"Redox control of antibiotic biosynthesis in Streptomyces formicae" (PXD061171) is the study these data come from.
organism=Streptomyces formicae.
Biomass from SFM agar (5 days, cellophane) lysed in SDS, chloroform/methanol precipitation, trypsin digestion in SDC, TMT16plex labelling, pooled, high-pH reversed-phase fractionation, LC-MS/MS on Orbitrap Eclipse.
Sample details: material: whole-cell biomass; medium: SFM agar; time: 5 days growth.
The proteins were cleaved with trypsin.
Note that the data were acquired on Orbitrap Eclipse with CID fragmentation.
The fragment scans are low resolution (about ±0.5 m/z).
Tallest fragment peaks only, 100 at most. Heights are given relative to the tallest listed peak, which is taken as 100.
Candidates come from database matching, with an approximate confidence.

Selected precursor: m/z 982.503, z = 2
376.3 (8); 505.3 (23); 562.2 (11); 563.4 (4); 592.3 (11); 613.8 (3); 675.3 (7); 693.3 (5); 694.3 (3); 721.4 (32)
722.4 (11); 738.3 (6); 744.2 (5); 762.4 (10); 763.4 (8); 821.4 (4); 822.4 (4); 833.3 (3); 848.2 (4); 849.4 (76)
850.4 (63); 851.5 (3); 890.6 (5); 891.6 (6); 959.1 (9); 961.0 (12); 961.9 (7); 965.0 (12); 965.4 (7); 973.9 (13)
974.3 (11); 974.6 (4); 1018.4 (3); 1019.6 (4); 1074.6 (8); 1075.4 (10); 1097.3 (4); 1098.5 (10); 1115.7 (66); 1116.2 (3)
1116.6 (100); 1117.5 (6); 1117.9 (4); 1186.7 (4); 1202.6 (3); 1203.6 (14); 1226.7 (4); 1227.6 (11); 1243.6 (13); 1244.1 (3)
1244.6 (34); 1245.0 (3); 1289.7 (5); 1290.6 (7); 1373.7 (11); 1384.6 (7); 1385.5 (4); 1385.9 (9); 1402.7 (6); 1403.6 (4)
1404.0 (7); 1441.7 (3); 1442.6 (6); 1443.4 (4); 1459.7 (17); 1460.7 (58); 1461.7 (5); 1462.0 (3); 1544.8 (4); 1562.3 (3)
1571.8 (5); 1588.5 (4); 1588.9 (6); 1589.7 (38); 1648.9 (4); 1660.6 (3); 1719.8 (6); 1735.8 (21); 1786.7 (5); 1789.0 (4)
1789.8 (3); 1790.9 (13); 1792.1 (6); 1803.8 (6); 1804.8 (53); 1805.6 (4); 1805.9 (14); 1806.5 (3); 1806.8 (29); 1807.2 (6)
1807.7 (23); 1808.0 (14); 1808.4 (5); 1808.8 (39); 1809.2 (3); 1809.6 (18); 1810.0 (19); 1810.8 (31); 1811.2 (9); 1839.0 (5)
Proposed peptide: [+304.2071]-AESEQPQQSLGTSAAR [high]
Modified residues: a TMTpro tag on the N-terminus | Theoretical neutral mass: 1962.9931 Da | Matched intensity: 30% | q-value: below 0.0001 | Protein match: cAMP-binding proteins-catabolite gene activator and regulatory subunit of cAMP-dependent protein kinase (KY5_5379, A0A291QFU9) | Residues: 9-24 | Residues the ladder does not order: G11-A15
Ion assignments: 562.2 -> y6, 675.3 -> y7 +L, 762.4 -> y8 +S, 1018.4 -> y10 +QQ, 1115.7 -> y11 +P, 1243.6 -> y12 +Q, 1459.7 -> y14 +SE, 1588.9 -> y15 +E, 376.3 -> b1 +[+304.2071]-A, 592.3 -> b3 +ES, 721.4 -> b4 +E, 849.4 -> b5 +Q, 1074.6 -> b7 +PQ, 1202.6 -> b8 +Q, 1289.7 -> b9 +S, 1402.7 -> b10 +L, 1789.8 -> b15, 1098.5 -> y11-NH3, 1226.7 -> y12-NH3, 1384.6 -> b10-H2O, 693.3 -> a4, 821.4 -> a5, 505.3 -> y5 or b2, 974.3 -> parent-NH3++, 563.4 -> y6 iso1, 722.4 -> b4 iso1, 1385.5 -> b10-H2O iso1, 1403.6 -> b10 iso1